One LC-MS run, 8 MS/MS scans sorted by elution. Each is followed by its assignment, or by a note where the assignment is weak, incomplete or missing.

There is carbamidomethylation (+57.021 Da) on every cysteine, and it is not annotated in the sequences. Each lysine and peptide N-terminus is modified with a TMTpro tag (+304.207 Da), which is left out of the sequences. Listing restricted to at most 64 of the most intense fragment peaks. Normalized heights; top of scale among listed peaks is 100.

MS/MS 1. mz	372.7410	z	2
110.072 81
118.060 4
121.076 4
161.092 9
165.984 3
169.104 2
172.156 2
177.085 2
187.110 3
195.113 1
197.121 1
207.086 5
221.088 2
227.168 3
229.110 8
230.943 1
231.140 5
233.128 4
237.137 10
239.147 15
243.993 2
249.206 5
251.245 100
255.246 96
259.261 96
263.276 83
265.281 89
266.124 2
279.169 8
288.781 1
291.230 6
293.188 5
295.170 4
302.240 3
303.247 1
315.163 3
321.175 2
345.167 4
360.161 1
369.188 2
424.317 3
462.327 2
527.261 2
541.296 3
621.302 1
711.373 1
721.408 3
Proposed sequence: no reliable match
Neutral mass: 743.467 Da

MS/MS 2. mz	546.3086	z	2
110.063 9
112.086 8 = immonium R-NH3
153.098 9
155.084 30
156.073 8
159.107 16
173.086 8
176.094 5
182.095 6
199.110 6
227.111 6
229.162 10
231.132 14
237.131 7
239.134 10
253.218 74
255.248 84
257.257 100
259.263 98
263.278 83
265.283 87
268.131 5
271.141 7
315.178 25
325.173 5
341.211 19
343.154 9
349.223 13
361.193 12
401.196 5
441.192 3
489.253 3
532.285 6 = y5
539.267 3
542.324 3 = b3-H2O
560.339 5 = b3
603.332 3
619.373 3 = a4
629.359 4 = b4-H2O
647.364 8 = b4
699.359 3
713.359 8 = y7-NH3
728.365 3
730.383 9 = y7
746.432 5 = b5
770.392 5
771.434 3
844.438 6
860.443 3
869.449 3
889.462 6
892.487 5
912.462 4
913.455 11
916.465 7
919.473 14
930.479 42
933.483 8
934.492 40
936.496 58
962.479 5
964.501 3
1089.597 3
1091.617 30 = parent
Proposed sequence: GPTSVNGR
ID confidence: more likely than not
Also possible: none
Neutral mass: 1090.603 Da

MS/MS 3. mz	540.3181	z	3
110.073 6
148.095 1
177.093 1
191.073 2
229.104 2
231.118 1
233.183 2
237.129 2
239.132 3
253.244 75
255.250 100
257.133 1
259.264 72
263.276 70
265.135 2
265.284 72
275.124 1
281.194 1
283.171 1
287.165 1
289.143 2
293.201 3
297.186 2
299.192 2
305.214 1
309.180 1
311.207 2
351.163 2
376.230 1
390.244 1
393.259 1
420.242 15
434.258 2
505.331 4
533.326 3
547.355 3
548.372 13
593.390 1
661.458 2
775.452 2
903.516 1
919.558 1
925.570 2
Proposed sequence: unassigned
Neutral mass: 1617.932 Da

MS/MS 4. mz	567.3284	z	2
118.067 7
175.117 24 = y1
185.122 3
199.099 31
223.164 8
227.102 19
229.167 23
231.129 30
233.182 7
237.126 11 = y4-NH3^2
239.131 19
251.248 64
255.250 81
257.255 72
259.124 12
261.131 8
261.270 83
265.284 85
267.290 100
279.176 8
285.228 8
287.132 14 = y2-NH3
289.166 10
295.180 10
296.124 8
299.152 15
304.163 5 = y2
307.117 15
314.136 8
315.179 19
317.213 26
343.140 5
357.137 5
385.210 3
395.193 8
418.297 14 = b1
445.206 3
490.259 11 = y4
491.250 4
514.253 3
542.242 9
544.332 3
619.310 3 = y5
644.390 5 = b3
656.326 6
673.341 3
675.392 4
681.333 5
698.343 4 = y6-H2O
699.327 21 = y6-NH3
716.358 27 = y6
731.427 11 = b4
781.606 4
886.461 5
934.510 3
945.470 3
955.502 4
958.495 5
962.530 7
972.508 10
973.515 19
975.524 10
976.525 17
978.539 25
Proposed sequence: LPESVER
ID confidence: highly likely
Also possible: none
Chemical formula: C43[13C]7H85N11[15N]2O16
Theoretical neutral mass: 1132.6413 Da
Backbone bonds with an ion: 6 of 6
Neutral mass: 1132.642 Da
Order taken from the database: none

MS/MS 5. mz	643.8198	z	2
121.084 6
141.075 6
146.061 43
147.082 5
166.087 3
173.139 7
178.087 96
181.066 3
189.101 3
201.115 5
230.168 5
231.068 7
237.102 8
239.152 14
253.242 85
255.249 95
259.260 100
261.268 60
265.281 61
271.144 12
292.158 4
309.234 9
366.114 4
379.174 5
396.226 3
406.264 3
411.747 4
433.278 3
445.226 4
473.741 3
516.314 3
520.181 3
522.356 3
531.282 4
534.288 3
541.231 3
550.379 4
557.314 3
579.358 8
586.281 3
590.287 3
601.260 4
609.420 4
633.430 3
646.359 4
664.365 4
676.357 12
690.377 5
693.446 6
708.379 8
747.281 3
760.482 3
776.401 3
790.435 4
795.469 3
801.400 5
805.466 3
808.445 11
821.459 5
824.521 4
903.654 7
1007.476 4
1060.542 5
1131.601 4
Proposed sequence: unknown
Neutral mass: 1285.625 Da

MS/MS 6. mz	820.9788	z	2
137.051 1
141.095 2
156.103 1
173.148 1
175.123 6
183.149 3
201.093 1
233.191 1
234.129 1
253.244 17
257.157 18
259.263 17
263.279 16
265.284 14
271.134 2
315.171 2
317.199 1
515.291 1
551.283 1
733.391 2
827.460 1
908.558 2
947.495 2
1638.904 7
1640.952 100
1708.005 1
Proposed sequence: no reliable match
Neutral mass: 1639.943 Da

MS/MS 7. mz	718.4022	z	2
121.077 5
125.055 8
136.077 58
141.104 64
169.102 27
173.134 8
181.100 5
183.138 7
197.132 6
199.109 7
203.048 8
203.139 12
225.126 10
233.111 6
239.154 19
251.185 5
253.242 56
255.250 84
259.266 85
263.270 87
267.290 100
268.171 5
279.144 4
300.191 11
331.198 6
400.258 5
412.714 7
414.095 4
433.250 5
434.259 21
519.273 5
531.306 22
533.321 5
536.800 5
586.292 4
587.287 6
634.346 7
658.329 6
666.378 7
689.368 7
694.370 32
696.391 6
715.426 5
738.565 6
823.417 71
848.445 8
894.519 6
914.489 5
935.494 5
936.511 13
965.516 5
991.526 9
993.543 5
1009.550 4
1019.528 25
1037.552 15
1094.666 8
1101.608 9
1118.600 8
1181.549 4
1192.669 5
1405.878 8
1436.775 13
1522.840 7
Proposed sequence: not identified
Neutral mass: 1434.790 Da

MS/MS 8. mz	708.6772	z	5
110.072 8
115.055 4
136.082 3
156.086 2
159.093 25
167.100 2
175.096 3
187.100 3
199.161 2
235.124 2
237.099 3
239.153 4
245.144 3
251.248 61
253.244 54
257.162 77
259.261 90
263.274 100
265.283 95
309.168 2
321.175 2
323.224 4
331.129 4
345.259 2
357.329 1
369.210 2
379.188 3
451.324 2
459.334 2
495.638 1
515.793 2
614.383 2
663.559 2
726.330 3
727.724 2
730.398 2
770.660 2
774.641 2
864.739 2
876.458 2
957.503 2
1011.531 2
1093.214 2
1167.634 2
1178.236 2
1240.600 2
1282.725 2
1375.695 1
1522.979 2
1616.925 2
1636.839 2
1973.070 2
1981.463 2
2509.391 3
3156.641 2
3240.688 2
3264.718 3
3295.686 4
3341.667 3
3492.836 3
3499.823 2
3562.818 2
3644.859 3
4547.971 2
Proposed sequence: no reliable match
Neutral mass: 3538.350 Da

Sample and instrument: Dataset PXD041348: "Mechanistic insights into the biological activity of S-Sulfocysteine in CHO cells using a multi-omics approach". The material is from Cricetulus griseus. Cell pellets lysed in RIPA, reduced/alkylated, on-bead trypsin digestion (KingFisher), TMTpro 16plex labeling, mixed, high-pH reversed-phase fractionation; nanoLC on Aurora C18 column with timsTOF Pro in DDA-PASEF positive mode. Conditions of this sample: run type: fraction series; strain: CHO-K1 GS; material: cells; extract: tryptic peptides, high pH reversed-phase fraction; fraction: fraction 2. Digestion protease: trypsin. Data acquired on timsTOF Pro.